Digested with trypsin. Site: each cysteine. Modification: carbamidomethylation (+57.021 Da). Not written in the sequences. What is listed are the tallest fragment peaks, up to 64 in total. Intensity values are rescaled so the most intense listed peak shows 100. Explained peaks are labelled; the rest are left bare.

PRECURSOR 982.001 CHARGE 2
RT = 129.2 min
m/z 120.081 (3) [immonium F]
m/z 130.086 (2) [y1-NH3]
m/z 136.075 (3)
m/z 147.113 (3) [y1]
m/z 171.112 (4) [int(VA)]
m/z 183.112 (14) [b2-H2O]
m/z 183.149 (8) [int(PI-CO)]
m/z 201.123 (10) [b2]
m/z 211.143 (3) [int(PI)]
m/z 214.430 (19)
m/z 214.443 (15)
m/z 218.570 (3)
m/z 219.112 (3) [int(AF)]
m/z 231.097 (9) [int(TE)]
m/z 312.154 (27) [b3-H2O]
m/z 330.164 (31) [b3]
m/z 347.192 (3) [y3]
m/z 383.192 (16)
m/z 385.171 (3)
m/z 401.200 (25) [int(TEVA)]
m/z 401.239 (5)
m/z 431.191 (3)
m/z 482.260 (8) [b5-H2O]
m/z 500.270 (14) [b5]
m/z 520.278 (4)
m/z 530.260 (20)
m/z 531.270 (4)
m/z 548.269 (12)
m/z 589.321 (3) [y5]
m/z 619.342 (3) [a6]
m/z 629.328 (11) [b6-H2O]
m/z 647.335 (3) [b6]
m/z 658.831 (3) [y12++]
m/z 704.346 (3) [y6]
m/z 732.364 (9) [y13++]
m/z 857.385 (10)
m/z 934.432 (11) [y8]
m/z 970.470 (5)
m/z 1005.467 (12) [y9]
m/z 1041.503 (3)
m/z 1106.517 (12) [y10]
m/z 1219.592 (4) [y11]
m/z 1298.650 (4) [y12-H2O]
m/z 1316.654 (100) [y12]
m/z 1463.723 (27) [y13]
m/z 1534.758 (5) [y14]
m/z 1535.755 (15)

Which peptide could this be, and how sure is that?
VTEVAFPITATEDEIAEK [secure]

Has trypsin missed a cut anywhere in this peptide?
Count: 0.

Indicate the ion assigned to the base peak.
The ion at m/z 1316.654 is y12, corresponding to the last 12 residues (PITATEDEIAEK), charge 1+.

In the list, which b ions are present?
b2, b3, b5 and b6.

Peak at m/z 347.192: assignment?
Peak at m/z 347.192, assigned y3: the last 3 residues (AEK), charge 1+.